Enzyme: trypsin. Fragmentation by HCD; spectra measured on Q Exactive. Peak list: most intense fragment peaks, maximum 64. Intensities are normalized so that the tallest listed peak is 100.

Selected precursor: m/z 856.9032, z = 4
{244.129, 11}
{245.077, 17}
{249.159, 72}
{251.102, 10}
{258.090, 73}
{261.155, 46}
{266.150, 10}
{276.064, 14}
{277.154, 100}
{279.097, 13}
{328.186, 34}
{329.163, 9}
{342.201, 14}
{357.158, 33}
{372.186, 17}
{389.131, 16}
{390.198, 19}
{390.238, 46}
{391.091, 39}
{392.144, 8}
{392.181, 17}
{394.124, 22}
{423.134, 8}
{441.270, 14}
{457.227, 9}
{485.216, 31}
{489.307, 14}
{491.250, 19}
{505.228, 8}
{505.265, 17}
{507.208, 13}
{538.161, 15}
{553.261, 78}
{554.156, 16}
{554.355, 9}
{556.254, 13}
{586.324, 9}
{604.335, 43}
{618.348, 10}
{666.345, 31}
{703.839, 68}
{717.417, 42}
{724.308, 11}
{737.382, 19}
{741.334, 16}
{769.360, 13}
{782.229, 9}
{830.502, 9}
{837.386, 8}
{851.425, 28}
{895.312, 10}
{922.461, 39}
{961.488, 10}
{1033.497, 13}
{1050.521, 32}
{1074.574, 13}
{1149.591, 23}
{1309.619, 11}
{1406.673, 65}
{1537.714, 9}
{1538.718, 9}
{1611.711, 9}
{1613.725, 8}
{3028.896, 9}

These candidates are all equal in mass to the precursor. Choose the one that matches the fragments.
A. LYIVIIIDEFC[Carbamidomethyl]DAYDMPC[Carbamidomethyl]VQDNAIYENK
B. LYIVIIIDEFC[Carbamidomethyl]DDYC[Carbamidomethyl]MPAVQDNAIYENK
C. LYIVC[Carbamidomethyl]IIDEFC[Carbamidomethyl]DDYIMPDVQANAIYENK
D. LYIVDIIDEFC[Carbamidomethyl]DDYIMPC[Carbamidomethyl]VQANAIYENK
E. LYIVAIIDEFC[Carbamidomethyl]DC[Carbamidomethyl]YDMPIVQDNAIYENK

Answer: D
The counts of b and y ions that match are 9 for A, 9 for B, 12 for C, 22 for D and 9 for E.

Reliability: 0.99
Fragment ions: 277.15 -> b2, 553.26 -> y4, 258.09 -> internal PC[Carbamidomethyl], 249.16 -> a2, 703.84 -> y12^2, 1406.67 -> y12, 390.24 -> b3, 261.16 -> y2, 604.34 -> b5, 717.42 -> b6, 922.46 -> y8, 391.09 -> internal C[Carbamidomethyl]DD, 328.19 -> internal IVD, 357.16 -> internal PC[Carbamidomethyl]V, 1050.52 -> y9, 666.35 -> y5, 485.22 -> internal PC[Carbamidomethyl]VQ, 851.43 -> y7, 1149.59 -> y10, 394.12 -> internal DDY, 737.38 -> y6, 390.20 -> y3, 491.25 -> internal YIVD, 372.19 -> y3-18, 245.08 -> internal DE, 392.18 -> internal DYI, 554.16 -> internal C[Carbamidomethyl]DDY, 389.13 -> internal MPC[Carbamidomethyl], 538.16 -> internal FC[Carbamidomethyl]DD, 489.31 -> b4, 441.27 -> internal IVDI, 276.06 -> internal C[Carbamidomethyl]D, 342.20 -> internal DII, 556.25 -> internal PC[Carbamidomethyl]VQA, 769.36 -> y13^2, 279.10 -> internal DY, 1074.57 -> b9, 507.21 -> internal DDYI, 1033.50 -> y9-17, 1309.62 -> y11, 244.13 -> y2-17, 251.10 -> internal DY-28, 586.32 -> b5-18, 830.50 -> b7, 1538.72 -> y13 13C, 457.23 -> internal DIID, 1611.71 -> b13, 1537.71 -> y13, 423.13 -> internal FC[Carbamidomethyl]D, 505.23 -> internal IDEF, 392.14 -> internal DEF